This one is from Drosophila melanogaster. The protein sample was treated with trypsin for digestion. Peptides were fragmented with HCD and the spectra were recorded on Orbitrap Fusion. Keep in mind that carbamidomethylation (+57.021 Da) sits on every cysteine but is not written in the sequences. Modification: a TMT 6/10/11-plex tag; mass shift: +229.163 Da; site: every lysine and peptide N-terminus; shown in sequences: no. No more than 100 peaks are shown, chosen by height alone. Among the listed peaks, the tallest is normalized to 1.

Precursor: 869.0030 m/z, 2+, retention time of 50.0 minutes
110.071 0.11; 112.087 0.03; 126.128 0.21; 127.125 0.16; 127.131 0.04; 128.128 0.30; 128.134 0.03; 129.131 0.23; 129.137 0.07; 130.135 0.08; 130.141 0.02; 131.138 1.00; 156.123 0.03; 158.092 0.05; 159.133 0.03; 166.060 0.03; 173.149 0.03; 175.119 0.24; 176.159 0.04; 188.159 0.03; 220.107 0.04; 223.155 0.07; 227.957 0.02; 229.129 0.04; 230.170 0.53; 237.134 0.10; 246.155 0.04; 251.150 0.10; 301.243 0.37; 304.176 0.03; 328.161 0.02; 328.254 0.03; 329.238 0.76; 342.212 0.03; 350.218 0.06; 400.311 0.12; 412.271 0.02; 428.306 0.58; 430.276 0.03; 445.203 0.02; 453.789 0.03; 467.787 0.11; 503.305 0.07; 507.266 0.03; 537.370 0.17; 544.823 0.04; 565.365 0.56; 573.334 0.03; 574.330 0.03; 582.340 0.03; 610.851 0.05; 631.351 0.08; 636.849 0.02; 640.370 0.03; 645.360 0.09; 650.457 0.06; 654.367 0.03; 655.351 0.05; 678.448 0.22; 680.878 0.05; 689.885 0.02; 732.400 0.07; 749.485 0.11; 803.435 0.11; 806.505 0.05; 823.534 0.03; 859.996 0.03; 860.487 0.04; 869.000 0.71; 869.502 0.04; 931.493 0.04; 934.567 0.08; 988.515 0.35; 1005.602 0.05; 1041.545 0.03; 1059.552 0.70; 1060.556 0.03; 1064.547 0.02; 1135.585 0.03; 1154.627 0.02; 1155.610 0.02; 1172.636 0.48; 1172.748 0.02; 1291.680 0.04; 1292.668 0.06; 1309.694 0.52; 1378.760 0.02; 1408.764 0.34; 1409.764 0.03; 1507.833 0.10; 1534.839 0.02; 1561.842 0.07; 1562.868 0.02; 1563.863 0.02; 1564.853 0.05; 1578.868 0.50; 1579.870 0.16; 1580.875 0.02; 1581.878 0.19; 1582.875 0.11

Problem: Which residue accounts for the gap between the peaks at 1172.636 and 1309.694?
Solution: Gap 137.058: histidine (H), residue mass 137.059.

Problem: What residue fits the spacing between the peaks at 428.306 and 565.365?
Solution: Gap of 137.059 observed, consistent with residue mass 137.059 for histidine (H).

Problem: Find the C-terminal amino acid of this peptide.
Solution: Residue: arginine (R).

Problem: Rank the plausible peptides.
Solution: VVHLAGQATGGSALAR
Confidence: confident
Other contenders: n/a

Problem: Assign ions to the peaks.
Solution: 131.138: reporter, 329.238: b1, 869.000: prec²⁺, 1059.552: y12, 428.306: b2, 565.365: b3, 230.170: cleaved tag, 1309.694: y14, 1172.636: y13, 301.243: a1, 988.515: y11, 1408.764: y15, 128.128: reporter, 175.119: y1, 129.131: reporter, 678.448: b4, 126.128: reporter, 537.370: a3, 127.125: reporter, 400.311: a2, 803.435: y9, 749.485: b5, 110.071: imm(H), 251.150: internal HL, 237.134: internal VH, 645.360: b12-H2O²⁺, 934.567: b7, 631.351: y7, 130.135: reporter, 503.305: b8²⁺, 732.400: y8, 223.155: internal HL-CO, 129.137: reporter, 650.457: a4, 1292.668: y14-NH3, 350.218: internal VHL, 680.878: b13-H2O²⁺, 806.505: b6, 610.851: b11²⁺, 158.092: y1-NH3, 655.351: y14²⁺, 1005.602: b8, 544.823: b9-H2O²⁺, 869.502: prec²⁺ M+1, 127.131: reporter, 860.487: prec-NH3²⁺, 1291.680: y14-H2O, 229.129: y2-NH3, 931.493: y10, 246.155: y2, 128.134: reporter, 859.996: prec-H2O²⁺, 430.276: y4, 1060.556: y12 M+1, 573.334: b10-H2O²⁺, 582.340: b10²⁺, 1409.764: y15 M+1, 112.087: imm(R-NH3), 1041.545: y12-H2O, 654.367: b12²⁺, 342.212: y3-NH3, 574.330: y6, 1563.863: b15 M+1, 1562.868: b15, 1154.627: y13-H2O, 328.161: internal AGQA, 130.141: reporter, 1155.610: y13-NH3, 1378.760: b13, 689.885: b13²⁺

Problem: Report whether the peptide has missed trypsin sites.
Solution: Missed sites: 0.